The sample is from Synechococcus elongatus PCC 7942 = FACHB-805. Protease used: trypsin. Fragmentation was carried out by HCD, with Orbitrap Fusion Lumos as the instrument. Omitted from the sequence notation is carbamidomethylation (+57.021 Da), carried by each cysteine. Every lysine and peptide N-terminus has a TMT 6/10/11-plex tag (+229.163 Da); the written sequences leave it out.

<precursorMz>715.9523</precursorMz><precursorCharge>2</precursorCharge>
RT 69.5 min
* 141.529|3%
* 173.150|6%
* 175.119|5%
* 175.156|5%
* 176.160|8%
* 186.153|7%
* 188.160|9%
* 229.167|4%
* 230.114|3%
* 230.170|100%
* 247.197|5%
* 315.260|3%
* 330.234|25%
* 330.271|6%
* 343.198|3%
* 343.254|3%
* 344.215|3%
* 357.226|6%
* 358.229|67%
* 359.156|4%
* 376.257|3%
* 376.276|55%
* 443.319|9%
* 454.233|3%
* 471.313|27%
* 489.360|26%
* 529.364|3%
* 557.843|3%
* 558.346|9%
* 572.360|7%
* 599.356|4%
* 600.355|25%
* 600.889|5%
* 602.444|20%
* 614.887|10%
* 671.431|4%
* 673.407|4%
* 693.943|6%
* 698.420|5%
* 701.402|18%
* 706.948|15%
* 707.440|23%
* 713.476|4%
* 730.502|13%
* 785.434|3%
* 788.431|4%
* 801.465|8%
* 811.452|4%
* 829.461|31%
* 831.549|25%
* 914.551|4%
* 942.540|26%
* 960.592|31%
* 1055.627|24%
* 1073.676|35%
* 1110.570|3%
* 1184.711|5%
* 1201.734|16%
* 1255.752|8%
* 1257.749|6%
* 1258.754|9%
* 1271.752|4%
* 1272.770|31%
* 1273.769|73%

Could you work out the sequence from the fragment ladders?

The precursor is at m/z 715.9523, its charge is 2+, and its neutral mass is 1429.890 Da.

y series read C-terminus first; origin at water plus a proton (19.018):
y1 376.276: +357.258 = K(+229.16)
y2 489.360: +113.084 = L/I
y3 602.444: +113.084 = L/I
y4 730.502: +128.058 = Q
y5 831.549: +101.047 = T
y6 960.592: +129.043 = E
y7 1073.676: +113.084 = L/I
Subtracting the last y ion from MH+: 357.22 = Q with the terminal +229.16

Take a proton (1.007) as the start and read the b series from the N-terminus:
b1 358.229: +357.222 = Q with the terminal +229.16
b2 471.313: +113.084 = L/I
b3 600.355: +129.042 = E
b4 701.402: +101.047 = T
b5 829.461: +128.059 = Q
b6 942.540: +113.079 = L/I
b7 1055.627: +113.087 = L/I
The gap from the last b ion to the whole peptide (MH+, less water) is 357.26, which corresponds to K(+229.16)

The match is QIETQLLK (calculated mass 1429.891 Da). The mass differences alone cannot distinguish L from I.

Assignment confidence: confident, 99%
Assigned peaks: internal TQ at 230.11, intact tag at 230.17, a1 at 330.23, internal TQL at 343.20, b1 at 358.23, internal ETQ at 359.16, y1 at 376.28, a2 at 443.32, b2 at 471.31, y2 at 489.36, a3 at 572.36, b3 at 600.36, y3 at 602.44, a4 at 673.41, b4 at 701.40, precursor-18^2+ at 706.95, precursor-17^2+ at 707.44, y4-17 at 713.48, y4 at 730.50, a5 at 801.47, b5-18 at 811.45, b5 at 829.46, y5 at 831.55, a6 at 914.55, b6 at 942.54, y6 at 960.59, b7 at 1055.63, y7 at 1073.68